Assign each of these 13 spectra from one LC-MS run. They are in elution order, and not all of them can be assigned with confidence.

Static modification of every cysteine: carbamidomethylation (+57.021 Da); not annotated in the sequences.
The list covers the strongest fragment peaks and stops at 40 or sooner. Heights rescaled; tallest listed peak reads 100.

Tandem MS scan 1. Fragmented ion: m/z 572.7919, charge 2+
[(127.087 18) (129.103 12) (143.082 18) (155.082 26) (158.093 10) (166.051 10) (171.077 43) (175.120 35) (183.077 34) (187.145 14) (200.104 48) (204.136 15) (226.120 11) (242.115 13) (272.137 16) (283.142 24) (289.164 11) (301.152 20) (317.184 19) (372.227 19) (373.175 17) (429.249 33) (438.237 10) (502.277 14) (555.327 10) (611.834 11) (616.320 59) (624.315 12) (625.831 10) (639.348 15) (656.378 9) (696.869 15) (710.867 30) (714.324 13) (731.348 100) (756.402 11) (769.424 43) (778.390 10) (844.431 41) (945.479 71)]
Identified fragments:
- y1-NH3, 158.093
- y1, 175.120
- b2-NH3, 183.077
- b2, 200.104
- y2-NH3, 272.137
- b3-H2O, 283.142
- y2, 289.164
- b3, 301.152
- y4, 502.277
- y5, 616.320
- y6-NH3, 714.324
- y6, 731.348
- y7, 844.431
- y8, 945.479
Peptide call: AQTLN[Deamidated]NNVNR
Match confidence: 95%

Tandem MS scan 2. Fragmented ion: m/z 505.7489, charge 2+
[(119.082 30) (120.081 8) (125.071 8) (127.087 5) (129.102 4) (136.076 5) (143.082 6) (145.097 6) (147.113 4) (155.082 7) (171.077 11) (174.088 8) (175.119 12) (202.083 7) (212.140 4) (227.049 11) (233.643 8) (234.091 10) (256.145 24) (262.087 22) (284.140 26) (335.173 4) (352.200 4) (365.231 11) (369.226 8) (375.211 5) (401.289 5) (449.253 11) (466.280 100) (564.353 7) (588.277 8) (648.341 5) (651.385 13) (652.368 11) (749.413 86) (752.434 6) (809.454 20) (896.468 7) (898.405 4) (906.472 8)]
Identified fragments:
- y1, 175.119
- y4(2+), 233.643
- a2, 234.091
- internal-PW-CO, 256.145
- b2, 262.087
- internal-PW, 284.140
- y3-NH3, 352.200
- y3, 369.226
- y6(2+), 375.211
- y4-NH3, 449.253
- y4, 466.280
- y6, 749.413
Peptide call: TCPWPPPR
Match confidence: 99%

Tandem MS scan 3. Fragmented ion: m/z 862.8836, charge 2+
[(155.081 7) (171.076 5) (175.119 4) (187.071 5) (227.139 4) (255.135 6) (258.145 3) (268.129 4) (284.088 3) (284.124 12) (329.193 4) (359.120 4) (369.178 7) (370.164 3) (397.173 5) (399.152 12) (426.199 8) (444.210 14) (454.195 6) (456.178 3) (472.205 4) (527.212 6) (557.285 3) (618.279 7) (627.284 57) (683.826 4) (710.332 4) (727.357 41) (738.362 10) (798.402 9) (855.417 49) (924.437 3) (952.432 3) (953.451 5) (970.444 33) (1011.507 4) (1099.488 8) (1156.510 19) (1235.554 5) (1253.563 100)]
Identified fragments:
- internal-PG, 155.081
- internal-P[Oxidation]G, 171.076
- y1, 175.119
- b2, 187.071
- internal-P[Oxidation]GP, 268.129
- b3-H2O, 284.088
- internal-PGE, 284.124
- y3, 329.193
- b4, 359.120
- internal-PGEN[Deamidated], 399.152
- a5, 444.210
- b5-H2O, 454.195
- b5, 472.205
- internal-PGEN[Deamidated]GA, 527.212
- y5, 557.285
- y13-H2O(2+), 618.279
- y13(2+), 627.284
- y14(2+), 683.826
- y7-NH3, 710.332
- y7, 727.357
- y8, 798.402
- y9, 855.417
- y10, 970.444
- y11, 1099.488
- y12, 1156.510
- y13-H2O, 1235.554
- y13, 1253.563
Peptide call: GEN[Deamidated]GLPGEN[Deamidated]GAP[Oxidation]GPMGPR
Match confidence: 95%

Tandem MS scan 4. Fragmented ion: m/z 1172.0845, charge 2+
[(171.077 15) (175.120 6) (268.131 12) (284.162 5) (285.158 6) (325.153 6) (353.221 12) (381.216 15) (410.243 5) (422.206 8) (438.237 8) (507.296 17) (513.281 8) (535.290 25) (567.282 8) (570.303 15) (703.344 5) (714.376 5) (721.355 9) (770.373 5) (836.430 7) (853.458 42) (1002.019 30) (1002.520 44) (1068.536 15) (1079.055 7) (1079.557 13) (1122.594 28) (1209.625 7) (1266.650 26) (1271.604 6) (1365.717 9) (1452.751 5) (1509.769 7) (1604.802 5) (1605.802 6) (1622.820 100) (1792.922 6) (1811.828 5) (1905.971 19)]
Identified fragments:
- internal-P[Oxidation]G, 171.077
- y1, 175.120
- internal-GPP[Oxidation], 268.131
- internal-P[Oxidation]GL, 284.162
- internal-GPP[Oxidation]G, 325.153
- internal-PP[Oxidation]GL, 381.216
- internal-PGPP[Oxidation]G, 422.206
- internal-P[Oxidation]GIGP, 438.237
- y5, 513.281
- internal-PGPP[Oxidation]GL, 535.290
- y6, 570.303
- b8-H2O, 703.344
- b8, 721.355
- y9-NH3, 836.430
- y9, 853.458
- y22(2+), 1002.019
- y22(2+)+i, 1002.520
- y24(2+), 1079.055
- y24(2+)+i, 1079.557
- y12, 1122.594
- y13, 1209.625
- y14, 1266.650
- y15, 1365.717
- y16, 1452.751
- y17, 1509.769
- y18-H2O, 1604.802
- y18-NH3, 1605.802
- y18, 1622.820
- y20, 1792.922
- y21, 1905.971
Peptide call: GEPGPP[Oxidation]GLP[Oxidation]GSVGSP[Oxidation]GVP[Oxidation]GIGPP[Oxidation]GAR
Match confidence: 70%
Close rivals: something unlisted (prob. 30%)

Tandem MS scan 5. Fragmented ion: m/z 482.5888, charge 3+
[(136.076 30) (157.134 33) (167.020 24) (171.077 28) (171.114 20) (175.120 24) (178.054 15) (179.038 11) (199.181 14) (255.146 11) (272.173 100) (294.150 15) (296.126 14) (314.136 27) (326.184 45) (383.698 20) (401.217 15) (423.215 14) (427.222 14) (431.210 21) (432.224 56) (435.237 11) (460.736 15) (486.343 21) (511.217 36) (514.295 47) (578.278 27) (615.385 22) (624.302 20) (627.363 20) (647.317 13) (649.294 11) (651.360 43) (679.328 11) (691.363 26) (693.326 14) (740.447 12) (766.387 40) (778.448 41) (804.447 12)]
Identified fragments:
- y2, 294.150
- b3-NH3, 296.126
- y3, 431.210
- b5-H2O, 511.217
- y4, 578.278
- b6-H2O, 624.302
- y5-CH4SO, 627.363
- y5, 691.363
- y6-CH4SO, 740.447
- y6, 804.447
Peptide call: QSPTDILLFHM[Oxidation]K
Match confidence: 90%

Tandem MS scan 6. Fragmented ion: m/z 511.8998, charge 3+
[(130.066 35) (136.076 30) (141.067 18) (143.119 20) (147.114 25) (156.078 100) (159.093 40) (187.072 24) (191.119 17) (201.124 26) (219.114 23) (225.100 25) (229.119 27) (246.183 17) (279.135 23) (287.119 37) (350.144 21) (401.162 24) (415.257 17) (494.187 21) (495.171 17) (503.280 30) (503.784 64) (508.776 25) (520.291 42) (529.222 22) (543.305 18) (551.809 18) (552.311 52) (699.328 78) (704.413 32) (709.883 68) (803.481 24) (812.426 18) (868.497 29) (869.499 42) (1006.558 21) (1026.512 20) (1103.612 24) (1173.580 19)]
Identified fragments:
- Imm-Y, 136.076
- y1, 156.078
- Imm-W, 159.093
- b2, 187.072
- y2, 287.119
- y3, 401.162
- y4, 529.222
- y6, 699.328
Peptide call: ADGEYWLGLQNMH
Match confidence: 99%

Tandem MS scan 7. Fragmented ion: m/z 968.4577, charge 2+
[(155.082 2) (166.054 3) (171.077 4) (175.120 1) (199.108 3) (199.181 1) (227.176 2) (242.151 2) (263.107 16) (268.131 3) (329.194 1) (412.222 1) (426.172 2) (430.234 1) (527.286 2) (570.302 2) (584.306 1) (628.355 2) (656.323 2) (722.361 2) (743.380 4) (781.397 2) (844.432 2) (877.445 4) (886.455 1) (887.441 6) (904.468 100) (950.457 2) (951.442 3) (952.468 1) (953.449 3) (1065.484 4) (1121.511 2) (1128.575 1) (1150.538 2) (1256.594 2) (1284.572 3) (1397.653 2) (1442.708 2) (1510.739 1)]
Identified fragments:
- y2, 263.107
- y3, 426.172
- b6, 656.323
- b11, 1121.511
- b12, 1284.572
- b13, 1397.653
- b14, 1510.739
Peptide call: AGQYVHSSFSGYLLYP[Oxidation]M
Match confidence: 45%
Close rivals: AGQYVHSSFSGYLLYPM[Oxidation] (prob. 40%); something unlisted (prob. 15%)
Same sequence; the site is what is uncertain.

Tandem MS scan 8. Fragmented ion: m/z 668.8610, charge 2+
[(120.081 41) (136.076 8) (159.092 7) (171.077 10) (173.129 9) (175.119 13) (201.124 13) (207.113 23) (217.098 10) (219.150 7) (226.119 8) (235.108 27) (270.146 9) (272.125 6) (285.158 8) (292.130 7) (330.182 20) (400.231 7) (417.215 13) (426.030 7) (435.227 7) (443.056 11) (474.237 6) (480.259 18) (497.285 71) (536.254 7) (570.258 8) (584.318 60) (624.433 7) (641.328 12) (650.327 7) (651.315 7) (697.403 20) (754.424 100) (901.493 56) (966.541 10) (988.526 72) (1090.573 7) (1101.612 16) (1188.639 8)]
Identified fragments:
- Imm-F, 120.081
- internal-SL-CO, 173.129
- y1, 175.119
- internal-SL, 201.124
- a2, 207.113
- b2-H2O, 217.098
- internal-PQ, 226.119
- b2, 235.108
- internal-SFG, 292.130
- b3-H2O, 330.182
- y3, 400.231
- b4-H2O, 417.215
- b4, 435.227
- y4-NH3, 480.259
- y4, 497.285
- y5, 584.318
- y6, 697.403
- y7, 754.424
- y8, 901.493
- y9, 988.526
- y10, 1101.612
- y11, 1188.639
Peptide call: FSLSFGLSPPQR via the M+1 peak
Match confidence: 99%

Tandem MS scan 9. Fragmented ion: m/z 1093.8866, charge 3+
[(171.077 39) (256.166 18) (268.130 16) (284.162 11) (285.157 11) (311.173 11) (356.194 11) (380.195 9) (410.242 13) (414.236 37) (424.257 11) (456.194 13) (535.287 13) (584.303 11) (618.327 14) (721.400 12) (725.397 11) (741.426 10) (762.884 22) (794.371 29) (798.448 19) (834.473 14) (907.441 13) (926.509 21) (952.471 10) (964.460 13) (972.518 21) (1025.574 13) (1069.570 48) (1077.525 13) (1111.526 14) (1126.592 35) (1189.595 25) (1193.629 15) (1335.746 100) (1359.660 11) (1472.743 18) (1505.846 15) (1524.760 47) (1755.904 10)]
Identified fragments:
- b2, 171.077
- a3, 256.166
- internal-GP[Oxidation]P, 268.130
- b3, 284.162
- internal-GIGG, 285.157
- y4, 414.236
- internal-P[Oxidation]GPMG, 456.194
- y11(2+), 535.287
- y6, 618.327
- y16(2+), 762.884
- y10, 972.518
- y11, 1069.570
- y12, 1126.592
- b14, 1189.595
- b16, 1359.660
- b17, 1472.743
- y16, 1524.760
- b20, 1755.904
Peptide call: GP[Oxidation]IGAPGIGGP[Oxidation]PGEP[Oxidation]GLP[Oxidation]GIP[Oxidation]GPMGPP[Oxidation]GAIGFP[Oxidation]GPK
Match confidence: 35%
Close rivals: something unlisted (prob. 65%)

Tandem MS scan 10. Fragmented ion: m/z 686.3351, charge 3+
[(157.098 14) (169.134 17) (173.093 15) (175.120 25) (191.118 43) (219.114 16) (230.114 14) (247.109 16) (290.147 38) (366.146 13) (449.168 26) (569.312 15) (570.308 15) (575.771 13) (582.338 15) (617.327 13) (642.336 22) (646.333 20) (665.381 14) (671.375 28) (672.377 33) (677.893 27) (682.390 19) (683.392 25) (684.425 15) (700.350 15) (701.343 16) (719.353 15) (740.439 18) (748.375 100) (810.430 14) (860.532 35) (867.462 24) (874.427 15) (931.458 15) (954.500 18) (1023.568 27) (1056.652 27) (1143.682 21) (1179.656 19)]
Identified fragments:
- y1, 175.120
- a2, 191.118
- b2, 219.114
- y2, 290.147
- b4, 449.168
- y5, 617.327
- y11(2+), 642.336
- y13(2+), 748.375
- y8, 954.500
Peptide call: AFDDIPN[Deamidated]SELSHLIVDDR
Match confidence: 98%

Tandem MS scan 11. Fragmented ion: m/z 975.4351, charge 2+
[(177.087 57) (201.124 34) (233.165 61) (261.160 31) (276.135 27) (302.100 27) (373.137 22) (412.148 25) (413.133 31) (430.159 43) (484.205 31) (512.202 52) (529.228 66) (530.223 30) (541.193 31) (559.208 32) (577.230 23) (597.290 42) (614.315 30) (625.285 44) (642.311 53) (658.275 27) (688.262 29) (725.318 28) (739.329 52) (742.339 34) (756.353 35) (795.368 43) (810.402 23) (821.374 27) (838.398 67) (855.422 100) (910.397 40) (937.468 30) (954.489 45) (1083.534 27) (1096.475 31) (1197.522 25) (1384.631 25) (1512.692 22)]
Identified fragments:
- a2, 233.165
- b2, 261.160
- y7, 795.368
- y8, 910.397
- y9, 1096.475
- y10, 1197.522
Peptide call: LFTDFETWDSYSPQ[Deamidated]GR
Match confidence: 80%
Close rivals: something unlisted (prob. 20%)

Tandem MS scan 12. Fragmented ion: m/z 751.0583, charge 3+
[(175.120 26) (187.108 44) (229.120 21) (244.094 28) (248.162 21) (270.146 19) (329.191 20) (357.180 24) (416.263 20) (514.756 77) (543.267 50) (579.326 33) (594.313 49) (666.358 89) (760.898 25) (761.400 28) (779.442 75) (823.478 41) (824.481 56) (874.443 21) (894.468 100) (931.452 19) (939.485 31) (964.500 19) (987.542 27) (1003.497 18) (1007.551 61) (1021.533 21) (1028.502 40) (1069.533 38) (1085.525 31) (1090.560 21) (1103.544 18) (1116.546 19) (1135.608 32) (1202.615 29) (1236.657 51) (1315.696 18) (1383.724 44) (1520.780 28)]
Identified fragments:
- y1, 175.120
- b2, 229.120
- internal-N[Deamidated]Q, 244.094
- b3, 357.180
- y3, 416.263
- y4, 579.326
- y5, 666.358
- y12(2+), 760.898
- y12(2+)+i, 761.400
- y6, 779.442
- y7, 894.468
- y15-NH3(2+), 939.485
- y16-NH3(2+), 1003.497
- y8, 1007.551
- y17(2+), 1069.533
- b9, 1116.546
- y9, 1135.608
- y10, 1236.657
- y11, 1383.724
- y12, 1520.780
Peptide call: LN[Deamidated]QQFVHFTQLDLSYLQR
Match confidence: 98%

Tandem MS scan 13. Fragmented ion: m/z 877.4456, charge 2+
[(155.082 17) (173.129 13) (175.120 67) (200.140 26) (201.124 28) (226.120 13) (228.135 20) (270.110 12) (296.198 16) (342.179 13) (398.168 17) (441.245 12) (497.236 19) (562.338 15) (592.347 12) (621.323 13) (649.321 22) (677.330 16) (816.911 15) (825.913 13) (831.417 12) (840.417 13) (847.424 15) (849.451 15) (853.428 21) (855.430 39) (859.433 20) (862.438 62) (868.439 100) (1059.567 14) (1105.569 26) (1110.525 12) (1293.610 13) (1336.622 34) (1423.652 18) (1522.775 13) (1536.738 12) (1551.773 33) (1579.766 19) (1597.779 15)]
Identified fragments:
- a2, 173.129
- y1, 175.120
- b2, 201.124
- b3-H2O, 296.198
- a6, 621.323
- b6, 649.321
- y11(2+), 677.330
- parent-H2O(2+), 868.439
- y9, 1105.569
- y11-NH3, 1336.622
- y12-NH3, 1423.652
- y13-NH3, 1536.738
- a14, 1551.773
- b14, 1579.766
Peptide call: ISLSPEYVFSVSTFR and a sodium ion in place of a proton (+21.982 Da), position not fixed by the fragments
Match confidence: 40%
Close rivals: something unlisted (prob. 60%)

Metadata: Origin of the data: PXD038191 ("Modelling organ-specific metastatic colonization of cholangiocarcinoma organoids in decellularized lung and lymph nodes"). Origin (species): Homo sapiens. Proteolysis was carried out with trypsin. Tandem mass spectra were obtained on Orbitrap Fusion Lumos by means of HCD fragmentation.